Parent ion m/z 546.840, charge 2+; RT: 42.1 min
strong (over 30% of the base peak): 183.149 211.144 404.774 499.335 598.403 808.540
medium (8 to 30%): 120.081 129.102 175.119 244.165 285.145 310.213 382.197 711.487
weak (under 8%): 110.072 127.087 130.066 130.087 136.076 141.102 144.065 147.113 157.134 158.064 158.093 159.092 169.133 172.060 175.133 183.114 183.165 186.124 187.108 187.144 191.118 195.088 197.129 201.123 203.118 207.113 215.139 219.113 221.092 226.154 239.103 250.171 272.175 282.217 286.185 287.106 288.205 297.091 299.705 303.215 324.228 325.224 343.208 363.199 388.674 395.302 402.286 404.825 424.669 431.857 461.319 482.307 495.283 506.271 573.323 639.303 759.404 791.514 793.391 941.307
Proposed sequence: [+42.0106]-ELPLVPVKR, very high
PTMs: acetylation on the N-terminus
Molecular formula: C51H89N13O13
Monoisotopic mass: 1091.6703 Da
Cleavages seen: 8 of 8
From protein: U5 small nuclear ribonucleoprotein 40 kDa protein (SNRNP40, Q96DI7)
Organism: Homo sapiens
Neutral mass: 1091.665 Da
Residues the ladder does not order: none
Peak labels: 499.34 (y4), 808.54 (y7), 211.14 (int LP), 598.40 (y5), 183.15 (int LP-CO), 404.77 (y7 2+), 711.49 (y6), 175.12 (y1), 310.21 (int PLV), 382.20 (b3), 285.15 (b2), 482.31 (y4-NH3), 325.22 (int PVK), 172.06 (b1), 299.71 (y5 2+), 324.23 (int LPL), 197.13 (int VP), 169.13 (int VP-CO), 791.51 (y7-NH3), 158.09 (y1-NH3), 286.19 (y2-NH3), 461.32 (y8 2+), 402.29 (y3), 250.17 (y4 2+), 495.28 (b4), 144.07 (a1), 303.22 (y2)

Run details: The sample material stems from Homo sapiens. Fragmentation method: HCD.